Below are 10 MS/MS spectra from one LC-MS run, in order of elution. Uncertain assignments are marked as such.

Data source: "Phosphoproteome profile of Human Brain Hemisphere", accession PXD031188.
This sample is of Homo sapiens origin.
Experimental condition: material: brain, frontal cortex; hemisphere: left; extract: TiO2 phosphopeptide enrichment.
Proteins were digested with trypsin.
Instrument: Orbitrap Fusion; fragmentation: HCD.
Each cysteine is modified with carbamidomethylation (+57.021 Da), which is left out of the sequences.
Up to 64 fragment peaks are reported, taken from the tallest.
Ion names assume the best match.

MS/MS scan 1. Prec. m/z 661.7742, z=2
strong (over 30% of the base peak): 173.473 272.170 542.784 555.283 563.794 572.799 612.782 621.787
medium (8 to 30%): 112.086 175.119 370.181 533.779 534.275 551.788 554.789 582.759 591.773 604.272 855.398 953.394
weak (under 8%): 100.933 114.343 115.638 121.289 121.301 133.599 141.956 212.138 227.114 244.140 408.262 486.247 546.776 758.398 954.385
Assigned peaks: y1 = 175.119; y2 = 272.170; y6 = 855.398; b2 = 244.140; b2-NH3 = 227.114; b4-H3PO4 = 370.181; b8-H3PO4 = 953.394; prec-H3PO4^2 = 612.782; immonium R-NH3 = 112.086
Potential peptides:
1. SRGS(ph)PRYS(ph)PR (confidence 0.70)
2. other (confidence 0.30)
Precursor neutral mass: 1321.534 Da

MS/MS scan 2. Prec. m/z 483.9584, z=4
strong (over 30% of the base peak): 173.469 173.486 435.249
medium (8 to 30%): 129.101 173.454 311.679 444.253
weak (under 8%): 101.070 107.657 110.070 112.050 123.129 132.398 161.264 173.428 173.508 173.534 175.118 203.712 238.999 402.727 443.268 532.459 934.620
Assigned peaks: -
Potential peptides: no peptide assigned
Precursor neutral mass: 1931.804 Da

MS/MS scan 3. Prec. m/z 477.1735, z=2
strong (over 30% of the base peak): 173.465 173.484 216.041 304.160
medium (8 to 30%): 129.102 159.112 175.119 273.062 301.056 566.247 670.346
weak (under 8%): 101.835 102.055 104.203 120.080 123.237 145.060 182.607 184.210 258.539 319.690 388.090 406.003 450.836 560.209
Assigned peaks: y1 = 175.119; y2 = 304.160; y4 = 566.247; b2 = 145.060; b3 = 388.090; immonium E = 102.055; immonium F = 120.080; immonium Y(ph) = 216.041
Potential peptides:
1. SGY(ph)FDER (confidence 0.70)
2. other (confidence 0.30)
Precursor neutral mass: 952.332 Da

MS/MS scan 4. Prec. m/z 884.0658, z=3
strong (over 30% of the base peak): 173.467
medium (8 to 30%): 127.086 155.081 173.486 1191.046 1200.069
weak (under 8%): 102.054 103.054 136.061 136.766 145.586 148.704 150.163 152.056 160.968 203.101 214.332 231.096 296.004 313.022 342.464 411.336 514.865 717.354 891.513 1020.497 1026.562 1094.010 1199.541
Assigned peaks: y9 = 717.354; y12 = 1026.562; b2 = 155.081; y23-H2O^2 = 1191.046; a2 = 127.086; immonium E = 102.054
Potential peptides:
1. GPPDFSSDEEREPT(ph)PVLGSGAAAAGR (confidence 0.30)
2. GPPDFSS(ph)DEEREPTPVLGSGAAAAGR (confidence 0.15)
3. GPPDFS(ph)SDEEREPTPVLGSGAAAAGR (confidence 0.15)
4. other (confidence 0.40)
The doubt is over which residue is modified.
Precursor neutral mass: 2649.176 Da

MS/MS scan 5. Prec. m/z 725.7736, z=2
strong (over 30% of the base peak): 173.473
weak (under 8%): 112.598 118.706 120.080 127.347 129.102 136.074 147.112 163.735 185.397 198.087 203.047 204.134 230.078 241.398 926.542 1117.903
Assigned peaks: y1 = 147.112; y2 = 204.134; b1 = 203.047; y1-H2O = 129.102; immonium Y = 136.074
Potential peptides:
1. (ac)-CNT(ph)PTYCDLGK (confidence 0.45)
2. (ac)-CNTPT(ph)YCDLGK (confidence 0.05)
3. other (confidence 0.50)
The doubt is over which residue is modified.
Precursor neutral mass: 1449.533 Da

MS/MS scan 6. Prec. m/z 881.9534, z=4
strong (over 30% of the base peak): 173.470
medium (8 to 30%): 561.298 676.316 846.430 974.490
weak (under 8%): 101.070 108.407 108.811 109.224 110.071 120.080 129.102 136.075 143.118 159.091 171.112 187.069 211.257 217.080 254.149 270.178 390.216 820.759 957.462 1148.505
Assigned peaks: -
Potential peptides: unidentified
Precursor neutral mass: 3523.784 Da

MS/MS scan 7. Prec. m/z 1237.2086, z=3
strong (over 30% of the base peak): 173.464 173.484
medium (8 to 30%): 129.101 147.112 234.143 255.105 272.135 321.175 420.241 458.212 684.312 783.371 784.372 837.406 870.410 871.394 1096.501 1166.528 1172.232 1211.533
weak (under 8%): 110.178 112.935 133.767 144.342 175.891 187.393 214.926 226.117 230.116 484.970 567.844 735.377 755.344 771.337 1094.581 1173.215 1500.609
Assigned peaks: y1 = 147.112; y2 = 234.143; y3 = 321.175; y4 = 420.241; y7 = 735.377; b2 = 272.135; b3 = 458.212; b5 = 684.312; b6 = 783.371; b7 = 870.410; b9 = 1096.501; b10 = 1211.533; y1-H2O = 129.101; b2-NH3 = 255.105; b13-H2O^2 = 755.344
Potential peptides:
1. DRWPEVSPEDTQSLSLSEES(ph)PS(ph)KETSLDVSSK (confidence 0.10)
2. DRWPEVSPEDTQS(ph)LSLSEES(ph)PSKETSLDVSSK (confidence 0.10)
3. DRWPEVSPEDTQSLS(ph)LSEES(ph)PSKETSLDVSSK (confidence 0.10)
4. DRWPEVSPEDTQSLSLS(ph)EES(ph)PSKETSLDVSSK (confidence 0.10)
5. other (confidence 0.60)
The doubt is over which residue is modified.
Precursor neutral mass: 3708.604 Da

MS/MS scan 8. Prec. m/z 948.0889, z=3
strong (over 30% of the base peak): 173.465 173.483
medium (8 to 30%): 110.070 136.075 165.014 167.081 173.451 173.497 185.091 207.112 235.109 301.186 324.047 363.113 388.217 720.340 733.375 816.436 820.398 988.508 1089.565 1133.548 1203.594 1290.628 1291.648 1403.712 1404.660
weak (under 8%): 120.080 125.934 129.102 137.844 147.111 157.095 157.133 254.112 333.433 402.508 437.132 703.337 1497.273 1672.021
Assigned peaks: y1 = 147.111; y3 = 301.186; y4 = 388.217; y7 = 733.375; y11 = 1133.548; y14 = 1404.660; b2 = 235.109; y1-H2O = 129.102; a2 = 207.112; immonium F = 120.080; immonium Y = 136.075
Potential peptides:
1. AYSYFASSSPPLS(ph)PSSPSESPTFSPGK (confidence 0.25)
2. AYSY(ph)FASSSPPLSPSSPSESPTFSPGK (confidence 0.20)
3. AYSYFASSS(ph)PPLSPSSPSESPTFSPGK (confidence 0.20)
4. AYS(ph)YFASSSPPLSPSSPSESPTFSPGK (confidence 0.10)
5. other (confidence 0.25)
The doubt is over which residue is modified.
Precursor neutral mass: 2841.245 Da

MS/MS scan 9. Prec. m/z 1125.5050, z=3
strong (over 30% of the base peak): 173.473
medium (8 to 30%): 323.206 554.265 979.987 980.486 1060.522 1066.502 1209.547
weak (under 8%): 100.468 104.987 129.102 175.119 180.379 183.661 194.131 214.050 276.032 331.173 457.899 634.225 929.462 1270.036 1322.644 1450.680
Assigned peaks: y1 = 175.119; y10 = 1209.547; y11 = 1322.644; y12 = 1450.680; y16^2 = 979.987; b3 = 331.173; b6-H3PO4 = 554.265; b6-H2O = 634.225; int PPK = 323.206; y16^2+i = 980.486
Potential peptides:
1. SRSPGS(ph)PVGEGTGS(ph)PPKWQIGEQEFEALMR (confidence 0.40)
2. SRS(ph)PGSPVGEGTGS(ph)PPKWQIGEQEFEALMR (confidence 0.10)
3. other (confidence 0.50)
The doubt is over which residue is modified.
Precursor neutral mass: 3373.493 Da

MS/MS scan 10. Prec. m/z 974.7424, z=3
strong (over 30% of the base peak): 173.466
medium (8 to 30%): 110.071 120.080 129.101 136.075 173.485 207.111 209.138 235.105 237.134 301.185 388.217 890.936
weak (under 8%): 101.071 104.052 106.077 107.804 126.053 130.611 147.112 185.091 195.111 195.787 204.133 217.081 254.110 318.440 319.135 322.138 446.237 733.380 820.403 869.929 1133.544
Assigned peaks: y1 = 147.112; y2 = 204.133; y3 = 301.185; y4 = 388.217; y7 = 733.380; y11 = 1133.544; b2 = 235.105; b3 = 322.138; y1-H2O = 129.101; y18-H3PO4^2 = 890.936; a2 = 207.111; immonium F = 120.080; immonium Y = 136.075
Potential peptides:
1. AYSYFASSS(ph)PPLSPSS(ph)PSESPTFSPGK (confidence 0.25)
2. AYSYFASSS(ph)PPLS(ph)PSSPSESPTFSPGK (confidence 0.15)
3. AYSYFAS(ph)SSPPLSPSS(ph)PSESPTFSPGK (confidence 0.10)
4. AYSYFASS(ph)SPPLSPSS(ph)PSESPTFSPGK (confidence 0.05)
5. other (confidence 0.45)
The doubt is over which residue is modified.
Precursor neutral mass: 2921.205 Da